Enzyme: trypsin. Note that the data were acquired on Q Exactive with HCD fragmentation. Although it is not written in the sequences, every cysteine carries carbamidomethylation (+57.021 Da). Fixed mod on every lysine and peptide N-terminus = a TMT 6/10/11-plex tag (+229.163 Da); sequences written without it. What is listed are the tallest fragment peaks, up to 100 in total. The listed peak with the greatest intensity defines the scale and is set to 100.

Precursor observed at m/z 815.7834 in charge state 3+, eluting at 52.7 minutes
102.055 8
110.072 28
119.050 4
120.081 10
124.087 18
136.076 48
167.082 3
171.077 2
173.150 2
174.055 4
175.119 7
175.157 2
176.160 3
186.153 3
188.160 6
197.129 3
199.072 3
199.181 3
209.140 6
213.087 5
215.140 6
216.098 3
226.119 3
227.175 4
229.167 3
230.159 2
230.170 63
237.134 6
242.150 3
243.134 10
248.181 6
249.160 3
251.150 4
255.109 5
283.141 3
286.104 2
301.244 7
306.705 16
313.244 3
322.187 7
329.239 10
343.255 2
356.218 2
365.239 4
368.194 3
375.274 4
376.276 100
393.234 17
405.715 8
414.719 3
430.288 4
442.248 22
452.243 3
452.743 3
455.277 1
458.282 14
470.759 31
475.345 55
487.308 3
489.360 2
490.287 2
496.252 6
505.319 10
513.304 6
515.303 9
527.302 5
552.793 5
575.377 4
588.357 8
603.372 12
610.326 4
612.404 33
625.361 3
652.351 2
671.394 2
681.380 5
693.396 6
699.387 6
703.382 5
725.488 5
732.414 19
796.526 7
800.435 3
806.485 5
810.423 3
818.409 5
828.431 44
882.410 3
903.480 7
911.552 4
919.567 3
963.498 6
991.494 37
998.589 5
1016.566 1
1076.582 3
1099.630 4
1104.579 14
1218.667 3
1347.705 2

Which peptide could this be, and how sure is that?
VEGPSEYILETSDALHVK
How sure: firm

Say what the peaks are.
y1 at 376.276, y2 at 475.345, y3 at 612.404, y3^2 at 306.705, y4 at 725.488, y5 at 796.526, y6 at 911.552, y7 at 998.589, y8 at 1099.630, b1 at 329.239, b2 at 458.282, b3 at 515.303, b5 at 699.387, b6 at 828.431, b7 at 991.494, b8 at 1104.579, b5-H2O at 681.380, b6-H2O at 810.423, a1 at 301.244, a2 at 430.288, a3 at 487.308, a5 at 671.394, a6 at 800.435, a7 at 963.498, a8 at 1076.582, internal IL-CO at 199.181, internal HV-CO at 209.140, internal LE-CO at 215.140, internal IL at 227.175, internal HV at 237.134, internal LE at 243.134, internal LH at 251.150, internal ALH at 322.187, internal ILE at 356.218, imm. E at 102.055, imm. H at 110.072, imm. Y at 136.076, tag ion at 230.170

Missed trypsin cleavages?
No, none.